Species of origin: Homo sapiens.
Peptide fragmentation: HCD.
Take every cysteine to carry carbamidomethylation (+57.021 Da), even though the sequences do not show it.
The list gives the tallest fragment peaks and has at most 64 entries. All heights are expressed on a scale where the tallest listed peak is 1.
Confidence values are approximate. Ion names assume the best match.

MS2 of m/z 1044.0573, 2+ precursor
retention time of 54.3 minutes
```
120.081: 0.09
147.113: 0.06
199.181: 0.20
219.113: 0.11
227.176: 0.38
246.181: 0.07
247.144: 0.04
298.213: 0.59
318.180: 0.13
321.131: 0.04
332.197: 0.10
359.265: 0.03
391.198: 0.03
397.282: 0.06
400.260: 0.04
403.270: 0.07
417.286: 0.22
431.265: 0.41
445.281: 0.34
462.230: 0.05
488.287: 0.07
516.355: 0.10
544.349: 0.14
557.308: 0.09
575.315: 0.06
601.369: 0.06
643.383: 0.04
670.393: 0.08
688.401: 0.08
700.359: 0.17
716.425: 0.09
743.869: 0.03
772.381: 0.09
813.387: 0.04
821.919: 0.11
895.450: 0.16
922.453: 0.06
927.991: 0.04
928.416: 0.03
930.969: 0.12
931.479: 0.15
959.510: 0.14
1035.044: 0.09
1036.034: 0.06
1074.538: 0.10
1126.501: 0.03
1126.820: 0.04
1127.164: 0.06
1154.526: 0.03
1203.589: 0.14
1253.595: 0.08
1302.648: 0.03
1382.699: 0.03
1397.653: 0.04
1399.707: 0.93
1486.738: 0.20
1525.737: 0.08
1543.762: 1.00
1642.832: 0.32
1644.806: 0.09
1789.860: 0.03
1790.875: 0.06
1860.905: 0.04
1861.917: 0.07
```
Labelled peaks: y3 359.27, y8 959.51, y9 1074.54, y10 1203.59, y11 1302.65, y12 1399.71, y12 2+ 700.36, y13 1486.74, y13 2+ 743.87, y14 1543.76, y14 2+ 772.38, y15 1642.83, y15 2+ 821.92, y16 2+ 895.45, y17 1860.91, y17 2+ 930.97, b2 227.18, b3 298.21, b4 445.28, b5 544.35, b6 601.37, b7 688.40, y12-NH3 1382.70, y14-H2O 1525.74, y17-NH3 2+ 922.45, b7-H2O 670.39, a2 199.18, precursor-H2O 2+ 1035.04, int(AFV) 318.18, imm(F) 120.08, y17 13C 1861.92
Putative peptide: IIAFVGSPVEDN(deam)EKDLVKL (probable)
Mods: deamidation on N12
Molecular formula: C95H155N21O31
Mass error: -9.5 ppm
Explained intensity: 71%
Source protein: 26S proteasome non-ATPase regulatory subunit 4 (PSMD4, P55036)
Precursor neutral mass: 2086.100 Da